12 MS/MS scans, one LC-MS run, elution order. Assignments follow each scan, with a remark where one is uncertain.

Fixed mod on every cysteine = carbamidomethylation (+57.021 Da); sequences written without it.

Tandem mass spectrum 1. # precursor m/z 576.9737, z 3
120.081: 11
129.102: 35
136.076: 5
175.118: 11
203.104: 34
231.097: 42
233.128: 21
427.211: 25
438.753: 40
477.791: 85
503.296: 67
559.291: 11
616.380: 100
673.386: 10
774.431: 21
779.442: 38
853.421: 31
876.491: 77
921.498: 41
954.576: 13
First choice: SKGHSLQDPYLNTLR
Reliability: probable, 90%
Molecular formula: C75H121N23O24
Theoretical neutral mass: 1727.8955 Da
Share of listed intensity explained: 55%
Cleavages seen: 5 of 14
Neutral mass: 1727.899 Da
Annotation: 136.076 -> Imm-Y, 175.118 -> y1, 427.211 -> b8++, 438.753 -> y7++, 503.296 -> y4, 616.380 -> y5, 779.442 -> y6, 853.421 -> b8, 876.491 -> y7

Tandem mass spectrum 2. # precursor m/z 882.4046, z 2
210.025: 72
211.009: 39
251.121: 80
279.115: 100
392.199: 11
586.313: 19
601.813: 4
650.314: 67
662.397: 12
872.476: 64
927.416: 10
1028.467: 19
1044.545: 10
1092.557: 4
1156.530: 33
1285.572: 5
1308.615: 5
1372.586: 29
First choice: MFISEGATNYPSM[+15.9949]TAK
Reliability: probable, 90%
Molecular formula: C76H118N18O26S2
Theoretical neutral mass: 1762.7906 Da
Share of listed intensity explained: 64%
Cleavages seen: 7 of 15
Neutral mass: 1762.795 Da
Annotation: 251.121 -> a2, 279.115 -> b2, 392.199 -> b3, 586.313 -> y6-CH4SO, 650.314 -> y6, 927.416 -> y8, 1028.467 -> y9, 1156.530 -> y11, 1285.572 -> y12, 1372.586 -> y13

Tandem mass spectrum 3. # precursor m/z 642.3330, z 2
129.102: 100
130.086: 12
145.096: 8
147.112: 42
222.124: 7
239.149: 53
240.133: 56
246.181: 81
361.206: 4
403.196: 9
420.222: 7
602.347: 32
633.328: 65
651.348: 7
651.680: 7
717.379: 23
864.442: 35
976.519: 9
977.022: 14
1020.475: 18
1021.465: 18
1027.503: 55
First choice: QKYFDGALDVK
Reliability: confident, 99%
Molecular formula: C59H90N14O18
Theoretical neutral mass: 1282.6558 Da
Share of listed intensity explained: 92%
Cleavages seen: 7 of 10
Neutral mass: 1282.651 Da
Annotation: 129.102 -> y1-H2O, 130.086 -> y1-NH3, 147.112 -> y1, 239.149 -> b2-H2O, 240.133 -> b2-NH3, 246.181 -> y2, 361.206 -> y3, 403.196 -> b3-NH3, 420.222 -> b3, 602.347 -> y6, 633.328 -> precursor-H2O++, 717.379 -> y7, 864.442 -> y8, 1020.475 -> b9-H2O, 1021.465 -> b9-NH3, 1027.503 -> y9

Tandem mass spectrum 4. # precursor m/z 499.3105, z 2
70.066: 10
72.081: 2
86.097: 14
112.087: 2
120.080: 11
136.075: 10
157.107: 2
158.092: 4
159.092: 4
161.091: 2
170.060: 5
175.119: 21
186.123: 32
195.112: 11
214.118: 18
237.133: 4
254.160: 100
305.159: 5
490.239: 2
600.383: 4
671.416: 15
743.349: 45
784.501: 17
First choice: NVIAAGLIAR
Reliability: possible, 45%
Alternatives: NVIAAGLLAR (possible, 45%)
The sequence fits with Ile and with Leu.
Neutral mass: 996.606 Da
Annotation for the first candidate: 72.081 -> Imm-V, 86.097 -> Imm-L/I, 112.087 -> Imm-R-NH3, 157.107 -> y1-H2O, 158.092 -> y1-NH3, 175.119 -> y1, 186.123 -> a2, 214.118 -> b2, 600.383 -> y6, 671.416 -> y7, 784.501 -> y8

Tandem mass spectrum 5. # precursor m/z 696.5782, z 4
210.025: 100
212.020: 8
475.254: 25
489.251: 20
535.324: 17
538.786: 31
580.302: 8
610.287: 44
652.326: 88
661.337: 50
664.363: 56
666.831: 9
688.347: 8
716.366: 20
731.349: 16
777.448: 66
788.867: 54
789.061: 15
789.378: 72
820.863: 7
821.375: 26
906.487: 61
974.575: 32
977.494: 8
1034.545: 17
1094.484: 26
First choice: YLHNPPADADLDELAEGQHWAQHR
Reliability: possible, 60%
Neutral mass: 2782.284 Da
Annotation: 610.287 -> y10++, 666.831 -> y11++, 731.349 -> y12++, 788.867 -> y13++, 1094.484 -> b10
Another precursor seems to contribute: SASNQEIEGFLAK (2+), giving 535.324 -> y5, 664.363 -> y6, 777.448 -> y7, 906.487 -> y8, 1034.545 -> y9

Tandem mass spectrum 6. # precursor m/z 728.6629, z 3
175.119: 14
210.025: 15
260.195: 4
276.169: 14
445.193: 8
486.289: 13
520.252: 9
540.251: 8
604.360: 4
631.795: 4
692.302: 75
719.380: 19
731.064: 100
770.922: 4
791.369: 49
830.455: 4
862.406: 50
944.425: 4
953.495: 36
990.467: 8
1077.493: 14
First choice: NRDKWDEYSQAVGDMVDR
Reliability: probable, 90%
Molecular formula: C91H138N28O33S
Theoretical neutral mass: 2182.9702 Da
Share of listed intensity explained: 49%
Cleavages seen: 8 of 17
Neutral mass: 2182.967 Da
Annotation: 175.119 -> y1, 520.252 -> y4, 692.302 -> y6, 791.369 -> y7, 862.406 -> y8, 944.425 -> b7, 990.467 -> y9, 1077.493 -> y10

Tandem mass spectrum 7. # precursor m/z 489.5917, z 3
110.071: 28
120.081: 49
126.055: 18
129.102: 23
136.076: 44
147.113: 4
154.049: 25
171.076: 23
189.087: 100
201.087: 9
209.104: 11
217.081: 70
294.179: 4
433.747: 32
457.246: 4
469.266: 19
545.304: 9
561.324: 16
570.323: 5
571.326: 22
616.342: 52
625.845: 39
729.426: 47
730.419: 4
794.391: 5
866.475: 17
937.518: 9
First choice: SEEAIAHLAELARG
Reliability: confident, 99%
Molecular formula: C62H103N19O22
Theoretical neutral mass: 1465.7525 Da
Share of listed intensity explained: 67%
Cleavages seen: 7 of 13
Neutral mass: 1465.753 Da
Annotation: 110.071 -> Imm-H, 189.087 -> a2, 201.087 -> EA internal, 209.104 -> AH internal, 217.081 -> b2, 433.747 -> y8++, 469.266 -> y9++, 545.304 -> y5, 561.324 -> y11++, 616.342 -> y6, 625.845 -> y12++, 729.426 -> y7, 866.475 -> y8, 937.518 -> y9

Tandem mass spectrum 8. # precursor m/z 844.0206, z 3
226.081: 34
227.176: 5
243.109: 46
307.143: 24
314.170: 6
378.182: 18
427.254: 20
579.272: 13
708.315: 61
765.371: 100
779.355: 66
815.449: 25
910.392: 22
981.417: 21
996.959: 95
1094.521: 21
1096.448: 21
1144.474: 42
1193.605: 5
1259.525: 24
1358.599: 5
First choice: NQGQEDFSHEVYDAMAGCLACK
Reliability: probable, 90%
Molecular formula: C104H156N30O38S3
Theoretical neutral mass: 2529.0359 Da
Share of listed intensity explained: 57%
Cleavages seen: 10 of 21
Neutral mass: 2529.040 Da
Annotation: 226.081 -> b2-NH3, 243.109 -> b2, 307.143 -> y2, 378.182 -> y3, 708.315 -> y6, 779.355 -> y7, 910.392 -> y8, 981.417 -> y9, 1096.448 -> y10, 1144.474 -> y20++, 1259.525 -> y11, 1358.599 -> y12

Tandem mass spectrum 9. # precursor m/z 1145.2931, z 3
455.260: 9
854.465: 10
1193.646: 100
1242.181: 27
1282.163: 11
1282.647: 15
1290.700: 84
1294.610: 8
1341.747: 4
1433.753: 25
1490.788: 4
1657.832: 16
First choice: AQAALLGQTPPPPPPVIKPAATTQYFLQAGSFR
Reliability: possible, 60%
Neutral mass: 3432.857 Da
Annotation: 455.260 -> b5, 854.465 -> b9, 1193.646 -> y22++, 1242.181 -> y23++, 1290.700 -> y24++, 1433.753 -> y27++, 1657.832 -> y15

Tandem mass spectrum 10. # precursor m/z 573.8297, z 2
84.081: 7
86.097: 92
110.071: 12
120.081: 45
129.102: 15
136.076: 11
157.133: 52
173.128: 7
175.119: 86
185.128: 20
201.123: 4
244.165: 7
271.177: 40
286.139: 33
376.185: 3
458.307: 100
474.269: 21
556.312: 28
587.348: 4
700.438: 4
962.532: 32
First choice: AIFDLLGIER
Reliability: confident, 99%
Molecular formula: C53H87N13O15
Theoretical neutral mass: 1145.6445 Da
Share of listed intensity explained: 58%
Cleavages seen: 5 of 9
Neutral mass: 1145.645 Da
Annotation: 86.097 -> Imm-L/I, 120.081 -> Imm-F, 157.133 -> a2, 175.119 -> y1, 185.128 -> b2, 376.185 -> IFD internal, 474.269 -> y4, 587.348 -> y5, 700.438 -> y6, 962.532 -> y8

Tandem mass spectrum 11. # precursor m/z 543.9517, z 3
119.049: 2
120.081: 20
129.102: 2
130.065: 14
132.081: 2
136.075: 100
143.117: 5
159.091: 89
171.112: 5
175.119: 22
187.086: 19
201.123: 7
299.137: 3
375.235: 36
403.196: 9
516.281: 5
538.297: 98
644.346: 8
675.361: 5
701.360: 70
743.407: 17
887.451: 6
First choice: VPFSAIGAWYYSLR
Reliability: possible, 45%
Alternatives: VPFSALGAWYYSLR (possible, 45%)
The sequence fits with Ile and with Leu.
Neutral mass: 1628.833 Da
Annotation for the first candidate: 120.081 -> Imm-F, 136.075 -> Imm-Y, 143.117 -> IG-CO internal, 159.091 -> Imm-W, 171.112 -> IG internal, 175.119 -> y1, 201.123 -> SL internal, 375.235 -> y3, 403.196 -> PFSA internal, 516.281 -> PFSAI internal, 538.297 -> y4, 701.360 -> y5, 743.407 -> b8

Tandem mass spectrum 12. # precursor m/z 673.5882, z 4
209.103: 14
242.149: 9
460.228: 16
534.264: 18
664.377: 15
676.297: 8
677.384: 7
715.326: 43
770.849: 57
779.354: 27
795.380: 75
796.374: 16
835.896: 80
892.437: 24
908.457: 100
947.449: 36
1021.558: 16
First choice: AHPEVFNLLLQVMDHGTLTDNNGR
Reliability: probable, 90%
Molecular formula: C116H183N35O37S
Theoretical neutral mass: 2690.3235 Da
Share of listed intensity explained: 90%
Cleavages seen: 10 of 23
Neutral mass: 2690.324 Da
Annotation: 209.103 -> b2, 242.149 -> LQ internal, 460.228 -> y4, 534.264 -> b5, 676.297 -> y6, 715.326 -> y13++, 770.849 -> y14-NH3++, 779.354 -> y14++, 795.380 -> b7, 835.896 -> y15++, 892.437 -> y16++, 908.457 -> b8, 947.449 -> y9

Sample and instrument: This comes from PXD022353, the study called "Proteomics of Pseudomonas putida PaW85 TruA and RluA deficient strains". The biological source of the sample is Pseudomonas putida KT2440. Sample conditions: strain: PaW85 (KT2440 isogenic); material: whole cells; genotype: wild type; medium: M9 glucose + casamino acids; time: mid-log phase. The protease here was trypsin. Instrument = LTQ Orbitrap XL.